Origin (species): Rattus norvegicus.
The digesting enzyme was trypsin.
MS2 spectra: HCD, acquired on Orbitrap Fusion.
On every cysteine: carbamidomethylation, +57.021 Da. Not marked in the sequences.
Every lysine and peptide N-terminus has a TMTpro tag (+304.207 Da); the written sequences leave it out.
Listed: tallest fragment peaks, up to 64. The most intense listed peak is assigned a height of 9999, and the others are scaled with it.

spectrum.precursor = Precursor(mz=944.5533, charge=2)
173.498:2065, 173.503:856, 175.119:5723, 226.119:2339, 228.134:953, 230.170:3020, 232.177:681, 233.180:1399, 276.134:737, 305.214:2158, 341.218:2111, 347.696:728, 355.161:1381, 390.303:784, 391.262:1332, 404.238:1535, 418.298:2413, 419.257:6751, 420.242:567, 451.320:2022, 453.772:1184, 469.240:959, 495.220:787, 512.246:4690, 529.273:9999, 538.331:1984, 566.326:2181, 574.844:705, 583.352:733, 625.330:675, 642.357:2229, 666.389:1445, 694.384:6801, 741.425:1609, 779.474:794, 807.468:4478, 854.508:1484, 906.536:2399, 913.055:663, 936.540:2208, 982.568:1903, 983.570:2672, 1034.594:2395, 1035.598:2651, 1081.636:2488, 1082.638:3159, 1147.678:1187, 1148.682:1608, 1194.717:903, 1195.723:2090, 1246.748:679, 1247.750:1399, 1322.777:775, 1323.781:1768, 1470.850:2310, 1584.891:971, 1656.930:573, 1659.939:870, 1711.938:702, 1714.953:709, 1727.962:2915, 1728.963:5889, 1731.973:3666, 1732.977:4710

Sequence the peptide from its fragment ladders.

With a charge of 2+, the precursor at m/z 944.5533 amounts to 1887.092 Da as a neutral molecule.

Take water plus a proton (19.018) as the start and read the y series from the C-terminus:
y1 175.119: +156.101 = R
y? 529.273: +354.154 = an unassigned stretch
y? 642.357: +113.084 = L/I
y? 741.425: +99.068 = V
y? 854.508: +113.083 = L/I
y? 982.568: +128.060 = Q
y? 1081.636: +99.068 = V
y? 1194.717: +113.081 = L/I
y? 1322.777: +128.060 = Q
The last y ion falls 565.32 short of MH+, which corresponds to a gap that fits F + N, after taking off the terminal +304.21 (order open)

b series read N-terminus first; origin at a proton (1.007):
b1 419.257: +418.250 = N with the terminal +304.21
b2 566.326: +147.069 = F
b3 694.384: +128.058 = Q
b4 807.468: +113.084 = L/I
b5 906.536: +99.068 = V
b6 1034.594: +128.058 = Q
b7 1147.678: +113.084 = L/I
b8 1246.748: +99.070 = V

Together the steps give NFQLVQLVL[gap 354.154]R, with each open stretch written as its mass. L = Leu or Ile.

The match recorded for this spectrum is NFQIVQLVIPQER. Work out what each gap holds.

- PQE: calculated 354.154, observed 354.154
Peptide mass: 1887.090 Da (calculated).

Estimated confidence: very strong, 99%
Fragment ions: {"y1": 175.119, "internal-PQ": 226.119, "internal-VQ": 228.134, "internal-FQ": 276.134, "whole tag": 305.214, "internal-QIV": 341.218, "internal-PQE": 355.161, "a1": 391.262, "b1": 419.257, "y4-NH3": 512.246, "y4": 529.273, "a2": 538.331, "b2": 566.326, "y5-NH3": 625.330, "y5": 642.357, "a3": 666.389, "b3": 694.384, "y6": 741.425, "a4": 779.474, "b4": 807.468, "y7": 854.508, "b5": 906.536, "y8": 982.568, "b6": 1034.594, "b6 isotope": 1035.598, "y9": 1081.636, "y9 isotope": 1082.638, "b7": 1147.678, "b7 isotope": 1148.682, "y10": 1194.717, "b8": 1246.748, "y11": 1322.777}